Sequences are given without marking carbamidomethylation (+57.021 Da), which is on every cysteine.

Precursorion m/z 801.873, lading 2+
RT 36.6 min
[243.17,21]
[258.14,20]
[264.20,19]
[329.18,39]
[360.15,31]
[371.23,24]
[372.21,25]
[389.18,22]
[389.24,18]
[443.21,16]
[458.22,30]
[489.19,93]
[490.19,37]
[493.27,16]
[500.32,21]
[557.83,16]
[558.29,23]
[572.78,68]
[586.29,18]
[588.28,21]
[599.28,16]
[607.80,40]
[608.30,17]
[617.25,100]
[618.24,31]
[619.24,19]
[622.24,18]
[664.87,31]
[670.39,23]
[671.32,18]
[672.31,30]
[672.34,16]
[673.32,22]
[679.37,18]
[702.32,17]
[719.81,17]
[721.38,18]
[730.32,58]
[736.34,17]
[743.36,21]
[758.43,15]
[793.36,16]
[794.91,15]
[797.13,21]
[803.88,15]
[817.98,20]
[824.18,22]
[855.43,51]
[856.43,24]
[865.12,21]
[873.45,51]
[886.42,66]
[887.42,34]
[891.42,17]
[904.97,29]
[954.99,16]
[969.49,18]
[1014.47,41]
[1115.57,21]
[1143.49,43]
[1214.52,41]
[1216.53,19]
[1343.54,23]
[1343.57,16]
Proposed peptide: (ac)-GEMEQLRQEAEQL
Probability: 99%
Alternatives: none
Modified residues: acetylation on the N-terminus
Molecular formula: C65H107N19O26S
Monoisotopic mass: 1601.7355 Da
Share of listed intensity explained: 53%
Protein match: Guanine nucleotide-binding protein G(I)/G(S)/G(T) subunit beta-3 (GNB3, P16520)
Position in protein: 2-14
Protein's organism: Homo sapiens
What each peak is: b5 617.25 | b4 489.19 | b7 886.42 | b6 730.32 | y7 873.45 | b9 1143.49 | b8 1014.47 | b10 1214.52 | b10(2+) 607.80 | b4 iso1 490.19 | b7 iso1 887.42 | b5 iso1 618.24 | b3 360.15 | b11(2+) 672.31 | y3-17 372.21 | y3-18 371.23 | b11 1343.54 | y3 389.18 | a9 1115.57 | y2-17 243.17 | y8-17 969.49 | y10(2+) 622.24 | a6 702.32 | b12(2+) 736.34 | b5-18 599.28 | y4-17 443.21 | y9(2+) 557.83

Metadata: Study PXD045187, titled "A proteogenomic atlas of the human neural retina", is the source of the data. The specimen is from Homo sapiens. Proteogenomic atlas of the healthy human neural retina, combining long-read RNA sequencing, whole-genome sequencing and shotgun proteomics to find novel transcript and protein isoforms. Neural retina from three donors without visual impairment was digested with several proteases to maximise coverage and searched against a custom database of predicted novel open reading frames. Recorded for this sample: material: neural retina; clinical group: healthy (no visual impairment). The protease used was chymotrypsin. Recorded on timsTOF Pro 2. Fragment m/z values are accurate only to about 0.5.